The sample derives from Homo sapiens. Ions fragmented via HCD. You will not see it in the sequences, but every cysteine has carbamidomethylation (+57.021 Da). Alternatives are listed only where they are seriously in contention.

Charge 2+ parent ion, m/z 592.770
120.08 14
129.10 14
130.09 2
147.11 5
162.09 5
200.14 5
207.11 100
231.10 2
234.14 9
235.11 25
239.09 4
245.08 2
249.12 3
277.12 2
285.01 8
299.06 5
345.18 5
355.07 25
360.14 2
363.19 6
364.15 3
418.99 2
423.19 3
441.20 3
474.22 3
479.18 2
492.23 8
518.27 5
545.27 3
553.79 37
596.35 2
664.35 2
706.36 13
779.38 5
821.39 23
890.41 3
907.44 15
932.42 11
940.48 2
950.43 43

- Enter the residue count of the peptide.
  10 residues long.

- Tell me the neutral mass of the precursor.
  Computed: 1183.525 Da. Method: (m/z − 1.00728) × 2.

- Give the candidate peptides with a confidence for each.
  * SFEDLTEESK	very strong

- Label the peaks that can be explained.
  207.11: a(2)
950.43: y(8)
235.11: b(2)
821.39: y(7)
129.10: y(1)-H2O
120.08: imm F
706.36: y(6)
932.42: y(8)-H2O
234.14: y(2)
492.23: y(4)
363.19: y(3)
345.18: y(3)-H2O
147.11: y(1)
474.22: y(4)-H2O
249.12: int FE-CO
364.15: b(3)
360.14: int TEE
277.12: int FE
130.09: y(1)-NH3
479.18: b(4)
231.10: int TE
245.08: int ED

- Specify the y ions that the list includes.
  y1, y2, y3, y4, y6, y7 and y8.

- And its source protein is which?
  Protein FAN (NSMAF, Q92636), residues 601 to 610.